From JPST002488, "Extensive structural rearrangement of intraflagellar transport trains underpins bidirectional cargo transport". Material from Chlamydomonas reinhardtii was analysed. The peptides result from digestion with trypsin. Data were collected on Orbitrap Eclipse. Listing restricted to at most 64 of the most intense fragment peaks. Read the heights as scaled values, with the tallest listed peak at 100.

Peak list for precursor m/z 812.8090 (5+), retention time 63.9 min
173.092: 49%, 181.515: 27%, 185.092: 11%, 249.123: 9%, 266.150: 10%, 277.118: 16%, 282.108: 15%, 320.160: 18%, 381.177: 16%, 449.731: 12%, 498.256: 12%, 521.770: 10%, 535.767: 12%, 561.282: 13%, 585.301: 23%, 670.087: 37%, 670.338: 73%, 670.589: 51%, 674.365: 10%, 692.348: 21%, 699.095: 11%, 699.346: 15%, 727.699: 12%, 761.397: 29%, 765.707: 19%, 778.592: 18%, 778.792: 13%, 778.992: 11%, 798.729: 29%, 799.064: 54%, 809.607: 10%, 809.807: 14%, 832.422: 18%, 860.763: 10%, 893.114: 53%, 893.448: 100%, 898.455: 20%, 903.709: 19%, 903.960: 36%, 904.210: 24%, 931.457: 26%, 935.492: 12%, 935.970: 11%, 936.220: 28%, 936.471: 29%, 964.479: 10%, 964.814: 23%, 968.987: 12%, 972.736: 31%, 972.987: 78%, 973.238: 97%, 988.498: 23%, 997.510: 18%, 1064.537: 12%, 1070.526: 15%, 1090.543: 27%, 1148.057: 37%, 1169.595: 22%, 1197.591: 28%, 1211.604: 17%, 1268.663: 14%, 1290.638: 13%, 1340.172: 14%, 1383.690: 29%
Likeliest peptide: TAFEGGLGHSLVVDPSVVDGFTNETLKEYVHSIMAPSR (very likely)
Elemental formula: C180H279N47O58S
Calculated mass: 4059.0048 Da
Precursor error: +0.9 ppm
Bond coverage: 15 of 37
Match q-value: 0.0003
Protein: Uncharacterized protein (CHLRE_12g509750v5, A8IKI9)
Residues: 217-254
Taxon: Chlamydomonas reinhardtii
Order taken from the database: T1-A2, E4-L11, S16-V17, G20-F21, T22-V30, M34-R38
Peak assignments:
- b2, 173.092
- b3, 320.160
- y8 2+, 449.731
- internal-PSVVD, 498.256
- b11 2+, 535.767
- y5, 561.282
- b12 2+, 585.301
- y6, 674.365
- b14 2+, 692.348
- y7, 761.397
- y20 3+, 765.707
- y21 3+, 798.729
- y21 3+ isotope, 799.064
- y23 3+, 860.763
- y24 3+, 893.114
- y24 3+ isotope, 893.448
- y8, 898.455
- y25 3+, 931.457
- y26 3+, 964.479
- y26 3+ isotope, 964.814
- y17 2+, 988.498
- b11, 1070.526
- y19 2+, 1090.543
- y20 2+, 1148.057
- b12, 1169.595
- y21 2+, 1197.591
- b13, 1268.663
- y23 2+, 1290.638
- b14, 1383.690